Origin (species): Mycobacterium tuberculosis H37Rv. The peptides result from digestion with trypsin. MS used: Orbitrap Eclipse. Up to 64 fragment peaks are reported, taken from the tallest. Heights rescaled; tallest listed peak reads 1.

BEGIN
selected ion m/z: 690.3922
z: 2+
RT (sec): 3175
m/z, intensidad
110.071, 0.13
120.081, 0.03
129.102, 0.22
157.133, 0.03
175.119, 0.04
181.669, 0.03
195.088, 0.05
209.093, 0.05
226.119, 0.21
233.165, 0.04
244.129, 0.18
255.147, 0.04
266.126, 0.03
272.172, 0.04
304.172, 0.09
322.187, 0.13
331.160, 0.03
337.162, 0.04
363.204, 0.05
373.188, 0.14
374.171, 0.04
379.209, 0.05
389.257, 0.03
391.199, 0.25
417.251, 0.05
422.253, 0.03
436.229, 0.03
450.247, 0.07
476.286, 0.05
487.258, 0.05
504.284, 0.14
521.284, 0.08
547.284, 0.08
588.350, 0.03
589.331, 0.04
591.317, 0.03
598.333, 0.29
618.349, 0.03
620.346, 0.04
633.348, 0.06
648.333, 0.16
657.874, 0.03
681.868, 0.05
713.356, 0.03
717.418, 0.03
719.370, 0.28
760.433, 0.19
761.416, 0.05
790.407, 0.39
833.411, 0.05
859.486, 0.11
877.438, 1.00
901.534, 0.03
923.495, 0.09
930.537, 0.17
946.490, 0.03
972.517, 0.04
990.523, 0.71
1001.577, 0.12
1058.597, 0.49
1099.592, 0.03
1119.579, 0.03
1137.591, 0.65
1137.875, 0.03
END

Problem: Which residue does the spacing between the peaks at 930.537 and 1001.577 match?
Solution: Delta = 71.040; match: alanine (A) (residue mass 71.037).

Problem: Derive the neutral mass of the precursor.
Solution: Result 1378.770 Da; calc: (m/z − 1.00728) × 2.

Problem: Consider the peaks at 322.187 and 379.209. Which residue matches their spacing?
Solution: Between the peaks lies a gap of 57.022, matching glycine (G), for which the residue mass is 57.021.

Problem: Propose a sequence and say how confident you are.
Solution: ALHGAAVATAVATAR
Conf.: very high

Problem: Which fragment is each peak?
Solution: y12 (1058.60) | y13²⁺ (598.33) | y8 (760.43) | y10 (930.54) | imm(H) (110.07) | b3 (322.19) | y11 (1001.58) | b6 (521.28) | b5 (450.25) | b4 (379.21) | int HGAA (337.16) | y13-H2O²⁺ (589.33) | y1 (175.12) | b7 (620.35) | int HGA (266.13) | a5 (422.25) | y6 (588.35) | a2 (157.13)
Probable second peptide in the scan: DKFLSAATSSTPR/2 at m/z 690.86, with b2 (244.13) | y2 (272.17) | b3 (391.20) | b4 (504.28) | y5 (547.28) | b5 (591.32) | y6 (648.33) | y7 (719.37) | y8 (790.41) | y9 (877.44) | y10 (990.52) | y11 (1137.59)